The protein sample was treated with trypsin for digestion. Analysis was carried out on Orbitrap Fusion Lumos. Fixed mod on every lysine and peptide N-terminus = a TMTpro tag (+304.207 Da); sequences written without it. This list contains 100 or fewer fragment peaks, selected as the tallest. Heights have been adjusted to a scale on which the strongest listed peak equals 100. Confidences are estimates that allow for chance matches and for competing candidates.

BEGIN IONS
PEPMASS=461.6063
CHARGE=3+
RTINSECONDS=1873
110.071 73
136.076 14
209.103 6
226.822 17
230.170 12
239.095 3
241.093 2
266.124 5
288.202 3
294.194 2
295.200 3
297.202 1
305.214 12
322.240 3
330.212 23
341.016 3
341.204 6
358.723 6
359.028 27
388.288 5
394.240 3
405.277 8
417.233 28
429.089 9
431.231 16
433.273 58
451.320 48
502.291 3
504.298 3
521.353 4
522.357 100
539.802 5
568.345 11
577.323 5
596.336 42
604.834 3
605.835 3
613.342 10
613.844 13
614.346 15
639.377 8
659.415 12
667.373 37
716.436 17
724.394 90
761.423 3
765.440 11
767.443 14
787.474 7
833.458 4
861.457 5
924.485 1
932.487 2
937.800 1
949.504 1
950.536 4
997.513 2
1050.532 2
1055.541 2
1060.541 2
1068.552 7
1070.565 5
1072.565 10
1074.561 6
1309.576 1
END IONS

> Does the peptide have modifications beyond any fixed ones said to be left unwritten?
No.

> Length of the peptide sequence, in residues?
Length: 7 residues.

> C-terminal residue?
K, lysine.

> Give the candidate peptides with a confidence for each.
QYAGHAK, probability 99%

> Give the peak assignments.
mz,ion
451.320,y1
522.357,y2
659.415,y3
330.212,y3++
716.436,y4
358.723,y4++
787.474,y5
394.240,y5++
950.536,y6
433.273,b1
596.336,b2
667.373,b3
724.394,b4
861.457,b5
431.231,b5++
932.487,b6
405.277,a1
568.345,a2
639.377,a3
833.458,a5
209.103,int. HA
266.124,int. AGH
110.071,Imm-H
136.076,Imm-Y
305.214,whole tag